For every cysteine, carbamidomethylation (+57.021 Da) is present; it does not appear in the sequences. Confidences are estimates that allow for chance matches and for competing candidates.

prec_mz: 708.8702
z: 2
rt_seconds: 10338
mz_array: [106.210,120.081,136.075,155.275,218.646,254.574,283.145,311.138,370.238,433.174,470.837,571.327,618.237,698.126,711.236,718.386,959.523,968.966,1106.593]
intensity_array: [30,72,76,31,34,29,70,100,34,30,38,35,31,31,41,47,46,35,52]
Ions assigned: y(5) = 571.327, y(6) +F = 718.386, y(8) +LQ = 959.523, y(9) +F = 1106.593, b(2) +YF = 311.138, a(2) = 283.145, immonium F = 120.081, immonium Y = 136.075
Rank 1: YFFLQFPVAER
Confidence: 0.90
Also possible: nothing close
Theoretical neutral mass: 1415.7238 Da; Precursor mass error: +1.5 ppm; Matched intensity: 58%; Order not fixed by the main ion series: Y1-F2, L4-Q5, P7-R11

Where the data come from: The sample is from Physcomitrium patens. Recorded for this sample: material: protonema; treatment: low light; mixed genotypes: wild type background (plastid roGFP2 sensor line) and gr1 knockout. Proteolytic enzyme: trypsin. The fragmentation method was HCD, and the measurements were made on Q Exactive.